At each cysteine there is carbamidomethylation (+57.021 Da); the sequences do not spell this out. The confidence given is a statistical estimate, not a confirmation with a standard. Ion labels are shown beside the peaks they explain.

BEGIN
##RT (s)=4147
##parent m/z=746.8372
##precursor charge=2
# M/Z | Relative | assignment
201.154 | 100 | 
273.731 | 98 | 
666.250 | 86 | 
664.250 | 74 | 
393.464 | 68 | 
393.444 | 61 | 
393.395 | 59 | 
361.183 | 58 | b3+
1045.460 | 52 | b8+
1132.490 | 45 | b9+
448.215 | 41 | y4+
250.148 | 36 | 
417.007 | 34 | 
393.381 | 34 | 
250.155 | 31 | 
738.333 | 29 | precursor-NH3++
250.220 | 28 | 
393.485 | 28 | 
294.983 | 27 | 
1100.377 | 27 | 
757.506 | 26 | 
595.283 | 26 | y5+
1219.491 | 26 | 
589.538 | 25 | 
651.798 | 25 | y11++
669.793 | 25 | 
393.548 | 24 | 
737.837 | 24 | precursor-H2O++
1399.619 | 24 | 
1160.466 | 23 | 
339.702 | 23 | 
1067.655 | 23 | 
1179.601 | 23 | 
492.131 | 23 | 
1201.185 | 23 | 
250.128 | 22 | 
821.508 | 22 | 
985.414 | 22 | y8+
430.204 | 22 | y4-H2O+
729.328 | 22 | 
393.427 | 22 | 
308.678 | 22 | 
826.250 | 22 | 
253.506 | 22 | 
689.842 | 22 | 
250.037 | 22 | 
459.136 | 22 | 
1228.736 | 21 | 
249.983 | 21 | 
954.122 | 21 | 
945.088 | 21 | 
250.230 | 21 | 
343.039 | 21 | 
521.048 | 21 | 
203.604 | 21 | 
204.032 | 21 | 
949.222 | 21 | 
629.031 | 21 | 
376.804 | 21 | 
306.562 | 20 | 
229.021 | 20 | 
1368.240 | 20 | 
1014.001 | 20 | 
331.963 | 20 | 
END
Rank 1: [Carbamyl]-FGIFMQMFSGER, probability 80%; alternatively another sequence or form, probability 20%
Observed mass: 1491.660 Da

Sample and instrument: The sample derives from Mus musculus. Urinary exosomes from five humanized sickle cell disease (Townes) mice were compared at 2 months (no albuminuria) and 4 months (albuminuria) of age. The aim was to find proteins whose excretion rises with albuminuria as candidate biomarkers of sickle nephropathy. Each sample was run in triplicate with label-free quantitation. Recorded for this sample: genotype: humanized sickle cell disease (Townes); material: urinary exosomes. Protein cleavage by trypsin. Which instrument and fragmentation? LTQ Orbitrap and CID.